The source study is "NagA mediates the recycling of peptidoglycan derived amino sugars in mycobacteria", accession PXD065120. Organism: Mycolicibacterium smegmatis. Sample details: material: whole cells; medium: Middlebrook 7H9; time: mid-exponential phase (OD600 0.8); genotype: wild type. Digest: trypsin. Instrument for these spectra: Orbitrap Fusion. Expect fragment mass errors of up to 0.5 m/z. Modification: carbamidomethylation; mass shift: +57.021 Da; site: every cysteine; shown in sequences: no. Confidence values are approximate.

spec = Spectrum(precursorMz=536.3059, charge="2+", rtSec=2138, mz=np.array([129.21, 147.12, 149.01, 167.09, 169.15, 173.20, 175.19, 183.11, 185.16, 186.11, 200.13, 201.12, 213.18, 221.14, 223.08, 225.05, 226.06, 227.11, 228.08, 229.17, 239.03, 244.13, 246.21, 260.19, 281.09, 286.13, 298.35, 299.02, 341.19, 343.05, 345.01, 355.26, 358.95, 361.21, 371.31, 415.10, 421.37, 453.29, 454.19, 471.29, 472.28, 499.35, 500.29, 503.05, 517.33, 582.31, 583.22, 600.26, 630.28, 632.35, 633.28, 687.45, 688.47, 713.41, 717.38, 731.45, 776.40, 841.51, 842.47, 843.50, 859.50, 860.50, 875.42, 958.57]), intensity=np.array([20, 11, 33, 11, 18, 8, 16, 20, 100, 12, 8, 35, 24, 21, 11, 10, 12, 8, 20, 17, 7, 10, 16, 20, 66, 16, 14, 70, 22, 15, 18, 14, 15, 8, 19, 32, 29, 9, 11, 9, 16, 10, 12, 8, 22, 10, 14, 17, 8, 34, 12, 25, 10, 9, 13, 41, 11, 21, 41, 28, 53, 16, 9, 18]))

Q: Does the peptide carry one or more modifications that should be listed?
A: No, nothing to report.

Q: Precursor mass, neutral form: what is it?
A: Using (m/z − 1.00728) × 2, the mass is 1070.597 Da.

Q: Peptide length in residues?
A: Length: 9 residues.

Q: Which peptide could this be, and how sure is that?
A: IVQVDQELK
Assignment confidence: high, 99%

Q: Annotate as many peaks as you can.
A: y1-H2O (129.21), y1 (147.12), a2 (185.16), b2 (213.18), y2 (260.19), b3 (341.19), y4-H2O (499.35), y4-NH3 (500.29), y4 (517.33), y5 (632.35), y5 isotope (633.28), y6-H2O (713.41), y6 (731.45), y7-H2O (841.51), y7-NH3 (842.47), y7-NH3 isotope (843.50), y7 (859.50), y7 isotope (860.50), y8 (958.57)

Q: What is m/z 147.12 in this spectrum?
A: m/z 147.12 is y1: the last residue (K), charge 1+.

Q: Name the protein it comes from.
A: UPF0336 protein MSMEG_1340 (MSMEG_1340, A0QS40), residues 84 to 92.